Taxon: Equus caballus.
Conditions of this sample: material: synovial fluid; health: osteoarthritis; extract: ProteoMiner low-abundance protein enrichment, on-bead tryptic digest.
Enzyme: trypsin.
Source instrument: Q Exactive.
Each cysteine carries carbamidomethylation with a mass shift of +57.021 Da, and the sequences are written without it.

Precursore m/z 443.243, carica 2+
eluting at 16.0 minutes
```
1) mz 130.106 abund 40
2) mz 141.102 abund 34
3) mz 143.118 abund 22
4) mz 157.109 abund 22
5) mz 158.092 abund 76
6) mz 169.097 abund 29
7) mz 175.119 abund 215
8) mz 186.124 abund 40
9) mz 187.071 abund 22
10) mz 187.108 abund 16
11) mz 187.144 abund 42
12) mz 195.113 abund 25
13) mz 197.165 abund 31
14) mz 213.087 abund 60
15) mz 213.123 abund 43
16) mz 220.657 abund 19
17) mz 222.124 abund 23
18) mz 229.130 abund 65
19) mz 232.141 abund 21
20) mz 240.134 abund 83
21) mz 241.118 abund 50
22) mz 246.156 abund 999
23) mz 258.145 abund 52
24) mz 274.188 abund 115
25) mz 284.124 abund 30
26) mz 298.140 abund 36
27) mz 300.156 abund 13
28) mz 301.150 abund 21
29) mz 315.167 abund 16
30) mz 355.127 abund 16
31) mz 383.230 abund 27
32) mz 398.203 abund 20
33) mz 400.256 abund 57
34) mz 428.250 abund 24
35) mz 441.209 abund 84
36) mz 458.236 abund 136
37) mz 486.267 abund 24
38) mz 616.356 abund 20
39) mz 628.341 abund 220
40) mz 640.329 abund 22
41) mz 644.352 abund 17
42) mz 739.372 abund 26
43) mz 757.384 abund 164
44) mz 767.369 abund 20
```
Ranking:
- KEGIPDAR	confident
Mods: none
Chemical formula: C37H64N12O13
Calculated mass: 884.4716 Da
Matched intensity: 79%
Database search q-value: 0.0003
From protein: Complement C3 (C3, A0A9L0RG95)
Protein positions: 500-507
Neutral mass: 884.471 Da
Order not fixed by the main ion series: P5-D6
Matched peaks: y1-H2O 157.109; y1-NH3 158.092; y1 175.119; EG internal 187.071; PD internal 213.087; y2-NH3 229.130; b2-H2O 240.134; b2-NH3 241.118; y2 246.156; b2 258.145; PDA internal 284.124; b3-NH3 298.140; EGI internal 300.156; b3 315.167; a4 400.256; b4 428.250; y4-NH3 441.209; y4 458.236; y6 628.341; b6 640.329; y7-H2O 739.372; y7 757.384